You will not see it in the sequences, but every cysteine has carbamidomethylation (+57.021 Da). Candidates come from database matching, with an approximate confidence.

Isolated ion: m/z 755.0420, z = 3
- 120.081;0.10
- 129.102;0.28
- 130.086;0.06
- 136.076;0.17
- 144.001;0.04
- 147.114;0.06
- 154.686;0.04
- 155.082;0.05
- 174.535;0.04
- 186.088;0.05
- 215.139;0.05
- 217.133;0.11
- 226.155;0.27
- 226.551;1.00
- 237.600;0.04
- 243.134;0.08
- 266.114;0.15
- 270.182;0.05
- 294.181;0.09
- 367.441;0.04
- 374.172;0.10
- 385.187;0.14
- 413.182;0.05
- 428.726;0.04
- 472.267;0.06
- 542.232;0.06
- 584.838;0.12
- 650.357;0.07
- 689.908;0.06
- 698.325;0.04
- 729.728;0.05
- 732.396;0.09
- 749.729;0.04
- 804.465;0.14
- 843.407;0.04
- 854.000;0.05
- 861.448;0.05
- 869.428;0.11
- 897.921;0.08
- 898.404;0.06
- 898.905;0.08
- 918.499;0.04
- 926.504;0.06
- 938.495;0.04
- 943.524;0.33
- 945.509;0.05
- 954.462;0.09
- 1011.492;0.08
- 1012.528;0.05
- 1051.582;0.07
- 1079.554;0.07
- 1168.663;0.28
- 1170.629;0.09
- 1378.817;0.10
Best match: ELILADRDM(+15.99)VETESDEILR
Chance of being right: 90%
Molecular formula: C94H159N25O37S
Theoretical neutral mass: 2262.1049 Da
Bonds covered: 6 of 18
Observed mass: 2262.104 Da
Fragment assignments: 215.139 is a2, 243.134 is b2, 732.396 is y6, 861.448 is y7, 897.921 is y15 2+, 926.504 is b8, 954.462 is y16 2+

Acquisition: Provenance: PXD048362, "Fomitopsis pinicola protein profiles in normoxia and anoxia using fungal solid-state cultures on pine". The sample was obtained from Fomitopsis pinicola. For digestion, trypsin was used. Measurements were performed with Orbitrap Exploris 480 as the instrument.